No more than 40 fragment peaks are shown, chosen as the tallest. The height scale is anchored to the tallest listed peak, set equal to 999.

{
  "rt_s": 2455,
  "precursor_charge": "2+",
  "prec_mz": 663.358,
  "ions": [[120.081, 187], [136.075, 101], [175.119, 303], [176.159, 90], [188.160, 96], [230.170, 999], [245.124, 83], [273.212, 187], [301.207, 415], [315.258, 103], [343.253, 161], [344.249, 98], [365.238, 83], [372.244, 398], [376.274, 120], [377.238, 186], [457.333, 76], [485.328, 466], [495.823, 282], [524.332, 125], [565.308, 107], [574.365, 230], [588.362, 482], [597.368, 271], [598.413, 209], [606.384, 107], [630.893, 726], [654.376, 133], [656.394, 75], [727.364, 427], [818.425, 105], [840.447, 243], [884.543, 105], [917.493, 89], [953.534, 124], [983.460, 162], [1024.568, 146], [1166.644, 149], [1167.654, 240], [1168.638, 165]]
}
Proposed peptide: (+229.16)-ISAMEGVFSR (85%)
Modified residues: a TMT 6/10/11-plex tag on the N-terminus
Molecular formula: C55[13C]4H97N14[15N]O17S
Calculated monoisotopic mass: 1324.7012 Da
Explained intensity: 26%
Cleavages seen: 5 of 9
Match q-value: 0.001
Stretches of unproven order: S2-E5, F8-S9
Ions assigned:
175.119 y(1)
565.308 y(5)
983.460 y(9)
343.253 b(1)
818.425 b(6)
917.493 b(7)
245.124 y(2)-NH3
315.258 a(1)
120.081 Imm-F
230.170 tag ion

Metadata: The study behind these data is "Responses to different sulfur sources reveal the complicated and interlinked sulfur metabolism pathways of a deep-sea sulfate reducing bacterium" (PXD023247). Organism: Oceanidesulfovibrio marinus. Conditions of this sample: run type: fraction series; strain: CS1; material: cells. Protein cleavage by trypsin. The peptide ions were fragmented by HCD; the mass spectrometer was Q Exactive Plus.